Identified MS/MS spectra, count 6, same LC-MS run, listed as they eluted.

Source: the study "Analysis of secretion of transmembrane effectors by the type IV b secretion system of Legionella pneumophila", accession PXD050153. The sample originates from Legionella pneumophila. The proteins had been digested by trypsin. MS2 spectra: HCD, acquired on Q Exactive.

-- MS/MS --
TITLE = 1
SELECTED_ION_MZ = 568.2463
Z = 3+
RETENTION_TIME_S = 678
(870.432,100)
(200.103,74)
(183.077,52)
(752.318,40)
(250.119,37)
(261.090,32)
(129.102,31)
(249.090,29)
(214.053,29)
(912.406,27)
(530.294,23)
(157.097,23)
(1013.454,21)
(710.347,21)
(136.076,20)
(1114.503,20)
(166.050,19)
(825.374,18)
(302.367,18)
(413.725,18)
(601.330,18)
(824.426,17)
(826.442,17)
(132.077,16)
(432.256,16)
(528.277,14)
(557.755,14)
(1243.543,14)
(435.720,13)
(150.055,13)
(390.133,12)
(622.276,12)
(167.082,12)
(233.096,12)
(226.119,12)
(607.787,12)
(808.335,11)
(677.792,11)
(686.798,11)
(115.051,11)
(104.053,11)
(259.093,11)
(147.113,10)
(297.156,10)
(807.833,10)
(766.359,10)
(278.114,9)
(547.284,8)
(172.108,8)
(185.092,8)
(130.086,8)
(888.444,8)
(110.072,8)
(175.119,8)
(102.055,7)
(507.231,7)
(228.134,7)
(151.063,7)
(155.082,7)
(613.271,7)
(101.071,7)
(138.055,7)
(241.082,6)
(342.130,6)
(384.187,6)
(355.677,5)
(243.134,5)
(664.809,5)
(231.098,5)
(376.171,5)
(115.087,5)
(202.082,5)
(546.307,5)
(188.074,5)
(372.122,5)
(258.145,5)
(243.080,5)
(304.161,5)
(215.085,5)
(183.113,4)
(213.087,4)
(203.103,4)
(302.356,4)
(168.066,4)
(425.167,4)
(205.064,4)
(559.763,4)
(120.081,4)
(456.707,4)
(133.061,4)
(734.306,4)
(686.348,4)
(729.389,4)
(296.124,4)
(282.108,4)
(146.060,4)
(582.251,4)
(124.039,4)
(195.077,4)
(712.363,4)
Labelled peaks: 200.103 is b2; 183.077 is b2-NH3; 752.318 is y12 2+; 129.102 is y1-H2O; 912.406 is y7; 1013.454 is y8; 710.347 is y5; 136.076 is Imm-Y; 1114.503 is y9; 825.374 is y6; 432.256 is y3; 557.755 is y9 2+; 1243.543 is y10; 390.133 is int MEE; 622.276 is y10 2+; 808.335 is y13-NH3 2+ isotope; 677.792 is y11-H2O 2+; 686.798 is y11 2+; 104.053 is Imm-M; 147.113 is y1; 807.833 is y13-NH3 2+; 547.284 is y4; 172.108 is a2; 130.086 is y1-NH3; 102.055 is Imm-E; 507.231 is y8 2+; 613.271 is y10-H2O 2+; 101.071 is Imm-Q; 355.677 is y5 2+; 372.122 is int MEE-H2O; 258.145 is y2-H2O; 456.707 is y7 2+
Candidate: AQMEETTSDYDREK (99%)
Modified residues: none
Bond coverage: 11 of 13
Measured neutral mass: 1701.717 Da
Stretches of unproven order: A1-Q2, R12-E13

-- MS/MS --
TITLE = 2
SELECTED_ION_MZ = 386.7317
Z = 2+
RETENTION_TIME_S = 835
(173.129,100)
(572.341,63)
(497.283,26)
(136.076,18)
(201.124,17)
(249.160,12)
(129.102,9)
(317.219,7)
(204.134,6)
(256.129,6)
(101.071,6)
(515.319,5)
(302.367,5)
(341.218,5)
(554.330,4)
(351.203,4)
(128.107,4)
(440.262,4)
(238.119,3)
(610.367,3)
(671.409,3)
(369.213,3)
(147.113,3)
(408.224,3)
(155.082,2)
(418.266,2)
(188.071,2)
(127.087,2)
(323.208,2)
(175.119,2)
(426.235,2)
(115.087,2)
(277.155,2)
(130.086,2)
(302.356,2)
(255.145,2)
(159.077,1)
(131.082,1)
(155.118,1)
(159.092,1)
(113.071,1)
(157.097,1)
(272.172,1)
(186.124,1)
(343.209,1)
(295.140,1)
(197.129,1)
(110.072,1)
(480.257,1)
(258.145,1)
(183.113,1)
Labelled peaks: 173.129 is a2; 572.341 is y6; 201.124 is b2; 249.160 is y5-H2O 2+; 129.102 is y1-H2O; 317.219 is y3; 204.134 is y2; 256.129 is int GPT; 515.319 is y5; 554.330 is y6-H2O; 238.119 is int GPT-H2O; 671.409 is y7; 369.213 is int GPTL; 147.113 is y1; 155.082 is int GP; 418.266 is y4; 127.087 is int GP-CO; 130.086 is y1-NH3; 157.097 is int VG; 186.124 is y2-H2O; 258.145 is b3; 183.113 is b2-H2O
Candidate: TVGPTLGK (99%)
Modified residues: none
Bond coverage: 7 of 7
From protein: Protein translocase subunit SecD (secD, A0A128WSD9)
Protein positions: 442-449
Measured neutral mass: 771.449 Da
Stretches of unproven order: none

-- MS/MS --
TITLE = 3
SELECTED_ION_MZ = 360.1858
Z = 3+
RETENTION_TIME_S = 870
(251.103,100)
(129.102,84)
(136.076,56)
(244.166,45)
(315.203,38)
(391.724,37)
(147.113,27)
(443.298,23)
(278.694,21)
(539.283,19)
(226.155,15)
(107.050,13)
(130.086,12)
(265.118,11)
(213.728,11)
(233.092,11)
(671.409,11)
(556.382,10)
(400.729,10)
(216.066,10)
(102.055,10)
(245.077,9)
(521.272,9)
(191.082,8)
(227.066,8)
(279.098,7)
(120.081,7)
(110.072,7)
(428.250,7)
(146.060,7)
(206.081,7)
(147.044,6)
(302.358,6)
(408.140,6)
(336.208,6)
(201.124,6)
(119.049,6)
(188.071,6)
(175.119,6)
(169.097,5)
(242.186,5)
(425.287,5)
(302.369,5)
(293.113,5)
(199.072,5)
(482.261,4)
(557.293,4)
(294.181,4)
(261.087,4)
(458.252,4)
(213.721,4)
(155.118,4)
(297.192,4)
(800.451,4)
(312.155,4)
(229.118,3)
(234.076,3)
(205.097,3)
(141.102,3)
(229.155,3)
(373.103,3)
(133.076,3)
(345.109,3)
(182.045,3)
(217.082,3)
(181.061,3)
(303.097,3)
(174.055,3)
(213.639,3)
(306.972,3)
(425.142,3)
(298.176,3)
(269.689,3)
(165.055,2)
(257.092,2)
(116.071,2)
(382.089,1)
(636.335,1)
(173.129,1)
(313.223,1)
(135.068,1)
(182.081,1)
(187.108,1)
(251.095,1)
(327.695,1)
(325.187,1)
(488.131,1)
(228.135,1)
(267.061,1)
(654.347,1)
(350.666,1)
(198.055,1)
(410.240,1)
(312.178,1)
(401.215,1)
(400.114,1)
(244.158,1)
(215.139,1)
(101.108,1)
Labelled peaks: 251.103 is a2; 129.102 is y1-H2O; 136.076 is Imm-Y; 244.166 is y2; 315.203 is y3; 391.724 is y7-H2O 2+; 147.113 is y1; 443.298 is y4; 278.694 is y5 2+; 226.155 is y2-H2O; 130.086 is y1-NH3; 265.118 is int YE-CO; 671.409 is y6; 556.382 is y5; 400.729 is y7 2+; 102.055 is Imm-E; 245.077 is int ED; 227.066 is int ED-H2O; 279.098 is b2; 428.250 is int DIKA; 408.140 is b3; 336.208 is y6 2+; 201.124 is int DI-CO; 169.097 is int AP; 242.186 is int IK; 425.287 is y4-H2O; 293.113 is int YE; 482.261 is y8 2+; 261.087 is b2-H2O; 297.192 is y3-H2O; 800.451 is y7; 229.118 is int DI; 141.102 is int AP-CO; 217.082 is int ED-CO; 213.639 is y4-NH3 2+; 298.176 is y3-NH3; 313.223 is int IKA; 327.695 is y6-NH3 2+; 101.108 is Imm-K
Candidate: DYEDIKAPK (99%)
Modified residues: none
Bond coverage: 8 of 8
Measured neutral mass: 1077.536 Da
Stretches of unproven order: none

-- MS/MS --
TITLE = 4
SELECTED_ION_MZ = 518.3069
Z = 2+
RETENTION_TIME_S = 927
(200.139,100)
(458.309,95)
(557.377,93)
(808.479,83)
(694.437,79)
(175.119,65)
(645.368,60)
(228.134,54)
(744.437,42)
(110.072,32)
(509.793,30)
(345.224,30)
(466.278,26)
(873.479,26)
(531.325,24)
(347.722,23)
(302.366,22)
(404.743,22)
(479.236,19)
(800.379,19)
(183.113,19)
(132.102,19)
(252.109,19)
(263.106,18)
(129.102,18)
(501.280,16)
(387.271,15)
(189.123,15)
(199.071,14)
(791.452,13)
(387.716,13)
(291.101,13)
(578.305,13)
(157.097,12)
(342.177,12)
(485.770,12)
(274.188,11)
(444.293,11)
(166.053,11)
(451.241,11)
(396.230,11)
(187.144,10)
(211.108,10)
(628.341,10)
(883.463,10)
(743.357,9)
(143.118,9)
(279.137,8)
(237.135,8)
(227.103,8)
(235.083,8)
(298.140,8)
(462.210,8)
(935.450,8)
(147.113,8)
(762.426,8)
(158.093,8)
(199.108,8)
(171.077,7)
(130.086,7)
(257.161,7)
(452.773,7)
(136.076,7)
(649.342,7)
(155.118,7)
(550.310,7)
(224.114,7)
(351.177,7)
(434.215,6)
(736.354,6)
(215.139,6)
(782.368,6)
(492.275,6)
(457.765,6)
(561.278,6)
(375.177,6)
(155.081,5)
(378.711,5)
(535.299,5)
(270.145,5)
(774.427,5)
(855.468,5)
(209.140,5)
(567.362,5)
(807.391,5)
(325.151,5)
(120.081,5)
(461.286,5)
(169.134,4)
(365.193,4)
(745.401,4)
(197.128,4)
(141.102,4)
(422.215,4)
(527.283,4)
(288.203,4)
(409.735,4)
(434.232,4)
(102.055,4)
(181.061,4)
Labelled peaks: 200.139 is a2; 458.309 is y4; 557.377 is y5; 808.479 is y7; 694.437 is y6; 175.119 is y1; 228.134 is b2; 110.072 is Imm-H; 509.793 is prec-NH3 2+; 347.722 is y6 2+; 404.743 is y7 2+; 479.236 is b4; 252.109 is int NH; 387.271 is y3; 791.452 is y7-NH3; 578.305 is b5; 342.177 is b3; 274.188 is y2; 451.241 is a4; 396.230 is y7-NH3 2+; 211.108 is b2-NH3; 237.135 is int HV; 462.210 is b4-NH3; 762.426 is b7; 158.093 is y1-NH3; 257.161 is y2-NH3; 452.773 is y8-NH3 2+; 649.342 is b6; 550.310 is a5; 224.114 is int NH-CO; 351.177 is int NHV; 561.278 is b5-NH3; 209.140 is int HV-CO; 325.151 is b3-NH3; 461.286 is y8 2+; 365.193 is int LNH; 745.401 is b7-NH3; 422.215 is int NHVA
Candidate: NLNHVAIVR (99%)
Modified residues: none
Bond coverage: 8 of 8
Measured neutral mass: 1034.599 Da
Stretches of unproven order: none

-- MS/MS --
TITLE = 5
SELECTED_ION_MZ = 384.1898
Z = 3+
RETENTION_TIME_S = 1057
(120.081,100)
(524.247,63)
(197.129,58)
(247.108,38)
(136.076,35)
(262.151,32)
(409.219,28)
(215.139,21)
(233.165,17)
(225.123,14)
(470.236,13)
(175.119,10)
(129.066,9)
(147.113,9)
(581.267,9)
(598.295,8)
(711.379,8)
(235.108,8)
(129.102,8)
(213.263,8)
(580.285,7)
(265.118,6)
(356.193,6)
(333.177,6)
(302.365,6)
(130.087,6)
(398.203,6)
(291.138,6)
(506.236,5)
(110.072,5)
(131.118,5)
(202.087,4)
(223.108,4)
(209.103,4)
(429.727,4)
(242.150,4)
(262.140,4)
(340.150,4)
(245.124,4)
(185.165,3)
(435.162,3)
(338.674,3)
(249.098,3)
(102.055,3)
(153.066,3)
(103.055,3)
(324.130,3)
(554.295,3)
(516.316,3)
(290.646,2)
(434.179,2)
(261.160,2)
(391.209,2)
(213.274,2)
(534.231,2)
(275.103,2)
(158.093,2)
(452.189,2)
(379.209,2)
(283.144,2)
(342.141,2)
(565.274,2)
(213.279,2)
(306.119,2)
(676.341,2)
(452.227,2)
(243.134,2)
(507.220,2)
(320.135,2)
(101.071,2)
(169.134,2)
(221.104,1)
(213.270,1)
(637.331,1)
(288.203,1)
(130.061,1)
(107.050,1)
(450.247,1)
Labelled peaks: 120.081 is Imm-F; 136.076 is Imm-Y; 470.236 is y4; 147.113 is y1; 581.267 is y5-NH3; 598.295 is y5; 711.379 is y6; 129.102 is y1-H2O; 580.285 is y5-H2O; 265.118 is a2; 356.193 is y6 2+; 333.177 is y3; 130.087 is y1-NH3; 291.138 is y5-NH3 2+; 110.072 is Imm-H; 429.727 is y7 2+; 262.140 is y2; 102.055 is a1; 324.130 is int HAD; 290.646 is y5-H2O 2+; 275.103 is b2-H2O; 452.189 is int QHAD; 379.209 is int LQH; 452.227 is y4-H2O; 101.071 is Imm-Q; 450.247 is int LQHA
Candidate: EYFLQHADK (99%)
Modified residues: none
Bond coverage: 7 of 8
From protein: 2-oxoglutarate dehydrogenase E1 component (JBJ86_08275, A0AAN5PGQ1)
Protein positions: 73-81
Measured neutral mass: 1149.548 Da
Stretches of unproven order: E1-Y2

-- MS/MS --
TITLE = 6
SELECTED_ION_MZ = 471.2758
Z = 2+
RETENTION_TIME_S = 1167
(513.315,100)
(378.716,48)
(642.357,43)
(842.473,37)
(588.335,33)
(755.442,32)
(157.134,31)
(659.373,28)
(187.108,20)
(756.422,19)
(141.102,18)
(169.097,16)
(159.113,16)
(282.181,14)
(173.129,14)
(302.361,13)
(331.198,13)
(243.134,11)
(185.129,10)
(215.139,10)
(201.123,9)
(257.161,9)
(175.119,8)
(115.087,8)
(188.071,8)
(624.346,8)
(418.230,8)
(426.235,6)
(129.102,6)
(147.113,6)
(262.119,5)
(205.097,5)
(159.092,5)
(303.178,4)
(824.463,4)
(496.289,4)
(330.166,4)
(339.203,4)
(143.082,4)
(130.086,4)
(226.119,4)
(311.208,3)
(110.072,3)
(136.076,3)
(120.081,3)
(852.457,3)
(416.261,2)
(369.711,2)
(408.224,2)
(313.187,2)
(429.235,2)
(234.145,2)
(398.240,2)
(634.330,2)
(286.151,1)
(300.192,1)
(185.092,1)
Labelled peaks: 513.315 is y4; 642.357 is y5; 842.473 is y7; 755.442 is y6; 187.108 is b2; 169.097 is b2-H2O; 159.113 is a2; 282.181 is b3-H2O; 173.129 is int SI-CO; 243.134 is int IE; 215.139 is int IE-CO; 201.123 is int SI; 257.161 is y4 2+; 175.119 is y1; 624.346 is y5-H2O; 303.178 is y2; 824.463 is y7-H2O; 496.289 is y4-NH3; 330.166 is int SIE; 339.203 is int PIQ; 416.261 is y3; 369.711 is y6-NH3 2+; 429.235 is b4; 286.151 is y2-NH3; 300.192 is b3
Candidate: VSIEPIQR (99%)
Modified residues: none
Bond coverage: 7 of 7
From protein: Tol-Pal system protein TolQ (tolQ, A0A2S6ERX1)
Protein positions: 105-112
Measured neutral mass: 940.537 Da
Stretches of unproven order: none